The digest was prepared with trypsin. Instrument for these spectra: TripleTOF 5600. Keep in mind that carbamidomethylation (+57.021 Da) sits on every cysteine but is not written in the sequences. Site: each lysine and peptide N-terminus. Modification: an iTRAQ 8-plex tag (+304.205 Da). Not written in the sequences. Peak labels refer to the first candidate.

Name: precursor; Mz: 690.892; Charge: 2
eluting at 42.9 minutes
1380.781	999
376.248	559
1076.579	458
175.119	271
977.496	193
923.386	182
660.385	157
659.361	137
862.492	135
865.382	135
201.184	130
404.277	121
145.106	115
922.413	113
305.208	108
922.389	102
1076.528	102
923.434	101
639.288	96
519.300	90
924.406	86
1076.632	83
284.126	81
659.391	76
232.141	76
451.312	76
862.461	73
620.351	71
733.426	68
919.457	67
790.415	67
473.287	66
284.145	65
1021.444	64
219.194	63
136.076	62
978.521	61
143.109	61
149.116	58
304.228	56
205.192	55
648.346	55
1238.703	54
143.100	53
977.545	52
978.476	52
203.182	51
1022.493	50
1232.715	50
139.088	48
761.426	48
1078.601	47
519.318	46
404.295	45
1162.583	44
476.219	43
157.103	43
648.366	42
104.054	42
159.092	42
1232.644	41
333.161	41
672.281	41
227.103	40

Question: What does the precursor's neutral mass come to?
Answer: From (m/z − 1.00728) × 2 we get 1379.769 Da.

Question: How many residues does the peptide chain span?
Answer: Its length is 9 residues.

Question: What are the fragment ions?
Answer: y1 +R at 175.119, y4 +GQL at 473.287, y5 +F at 620.351, y6 +I at 733.426, y7 +E at 862.492, y8 +D at 977.496, b1 +V at 404.277, b2 +D at 519.300, b3 +E at 648.346, b4 +I at 761.426, b7-NH3 at 1076.528, intact tag at 305.208

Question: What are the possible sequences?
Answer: VDEIFGQLR [fairly confident, 90%]

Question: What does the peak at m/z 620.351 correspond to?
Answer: The peak at m/z 620.351 is y5: the last 5 residues (FGQLR), charge 1+.

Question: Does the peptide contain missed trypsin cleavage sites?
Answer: No, none.

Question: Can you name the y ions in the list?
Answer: y1, y4, y5, y6, y7 and y8.